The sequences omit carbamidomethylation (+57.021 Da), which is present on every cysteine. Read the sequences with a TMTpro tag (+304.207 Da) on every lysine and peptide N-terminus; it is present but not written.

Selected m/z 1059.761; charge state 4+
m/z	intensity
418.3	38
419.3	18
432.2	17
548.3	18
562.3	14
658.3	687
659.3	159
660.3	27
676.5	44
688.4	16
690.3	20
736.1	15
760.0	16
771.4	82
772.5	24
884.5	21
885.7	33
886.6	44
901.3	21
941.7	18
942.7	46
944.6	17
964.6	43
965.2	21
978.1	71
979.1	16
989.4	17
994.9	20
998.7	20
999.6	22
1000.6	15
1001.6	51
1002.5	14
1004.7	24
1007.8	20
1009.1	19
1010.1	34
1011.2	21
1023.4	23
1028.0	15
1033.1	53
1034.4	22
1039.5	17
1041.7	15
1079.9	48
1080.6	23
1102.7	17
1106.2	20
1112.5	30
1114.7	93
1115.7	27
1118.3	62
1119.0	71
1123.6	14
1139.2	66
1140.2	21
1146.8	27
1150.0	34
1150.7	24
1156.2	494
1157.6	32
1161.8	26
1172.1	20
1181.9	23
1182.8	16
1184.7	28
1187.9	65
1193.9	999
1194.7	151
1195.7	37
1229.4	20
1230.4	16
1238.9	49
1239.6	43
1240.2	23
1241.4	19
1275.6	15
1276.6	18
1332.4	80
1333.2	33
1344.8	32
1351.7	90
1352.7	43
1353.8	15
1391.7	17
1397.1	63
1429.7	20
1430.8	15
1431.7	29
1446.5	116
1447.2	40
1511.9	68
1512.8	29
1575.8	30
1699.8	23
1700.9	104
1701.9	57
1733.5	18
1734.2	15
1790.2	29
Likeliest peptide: AFEETQIDIPGGGSHGGSTMSLWEVMQSDLIPEEQR
Conf.: 0.99
Competing matches: none in contention
Molecular formula: C176[13C]7H284N46[15N]2O63S2 | Theoretical neutral mass: 4235.0112 Da | Backbone bonds with an ion: 10 of 35 | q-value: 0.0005 | From protein: Plectin (PLEC, Q15149) | Precursor neutral mass: 4235.015 Da | Residues the ladder does not order: A1-I9, P10-M20, S21-W23, E24-V25, P32-R36
Matched peaks: 658.3 [y5], 659.3 [y5 isotope], 771.4 [y6], 772.5 [y6 isotope], 884.5 [y7], 999.6 [y8], 1000.6 [y8 isotope], 1139.2 [b20++], 1156.2 [b30+++], 1193.9 [b31+++], 1332.4 [b23++], 1351.7 [b9], 1352.7 [b9 isotope], 1431.7 [b10-NH3], 1446.5 [b25++], 1511.9 [b26++], 1575.8 [b27++]

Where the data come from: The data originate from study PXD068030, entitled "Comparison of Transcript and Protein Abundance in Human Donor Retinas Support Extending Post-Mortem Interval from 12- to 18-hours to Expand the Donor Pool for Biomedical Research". organism=Homo sapiens. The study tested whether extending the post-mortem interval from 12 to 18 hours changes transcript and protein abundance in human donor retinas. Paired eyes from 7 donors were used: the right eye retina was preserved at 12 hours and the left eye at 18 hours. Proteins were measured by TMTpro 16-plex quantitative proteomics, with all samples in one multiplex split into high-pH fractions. The proteins were cleaved with trypsin. Instrument: Orbitrap Eclipse, CID. MS2 resolution: low (0.5 m/z tolerance).